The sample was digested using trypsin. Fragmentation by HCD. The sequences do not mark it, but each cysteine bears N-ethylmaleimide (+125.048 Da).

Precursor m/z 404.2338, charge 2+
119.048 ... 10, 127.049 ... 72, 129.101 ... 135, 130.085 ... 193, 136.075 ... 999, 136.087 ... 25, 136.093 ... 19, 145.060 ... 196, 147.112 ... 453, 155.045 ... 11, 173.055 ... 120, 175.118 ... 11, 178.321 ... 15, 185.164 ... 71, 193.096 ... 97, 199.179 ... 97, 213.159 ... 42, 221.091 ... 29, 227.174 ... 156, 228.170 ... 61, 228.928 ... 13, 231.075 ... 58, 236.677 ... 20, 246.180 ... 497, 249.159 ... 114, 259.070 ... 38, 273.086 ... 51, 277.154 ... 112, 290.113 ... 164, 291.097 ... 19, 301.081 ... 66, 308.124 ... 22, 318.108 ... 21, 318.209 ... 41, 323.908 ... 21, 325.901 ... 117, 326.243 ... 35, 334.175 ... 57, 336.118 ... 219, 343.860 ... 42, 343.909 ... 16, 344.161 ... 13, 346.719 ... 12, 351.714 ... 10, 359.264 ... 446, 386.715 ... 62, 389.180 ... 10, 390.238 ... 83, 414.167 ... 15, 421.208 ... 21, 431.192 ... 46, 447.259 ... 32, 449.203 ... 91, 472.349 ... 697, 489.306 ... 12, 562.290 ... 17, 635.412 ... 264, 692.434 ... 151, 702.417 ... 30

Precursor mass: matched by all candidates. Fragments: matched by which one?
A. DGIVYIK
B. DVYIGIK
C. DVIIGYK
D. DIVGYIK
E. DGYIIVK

Answer: E

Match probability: 99%
Fragment ions: 129.10 y1-H2O+; 130.09 y1-NH3+; 136.08 immonium Y; 145.06 a2+; 147.11 y1+; 155.05 b2-H2O+; 173.06 b2+; 185.16 int(IV-CO); 193.10 int(GY-CO); 199.18 int(II-CO); 213.16 int(IV); 221.09 int(GY); 227.17 int(II); 228.17 y2-H2O+; 236.68 y4++; 246.18 y2+; 249.16 int(YI-CO); 277.15 int(YI); 308.12 a3+; 318.11 b3-H2O+; 318.21 y5++; 326.24 int(IIV); 334.18 int(GYI); 336.12 b3+; 346.72 y6++; 359.26 y3+; 390.24 int(YII); 421.21 a4+; 431.19 b4-H2O+; 447.26 int(GYII); 449.20 b4+; 472.35 y4+; 489.31 int(YIIV); 562.29 b5+; 635.41 y5+; 692.43 y6+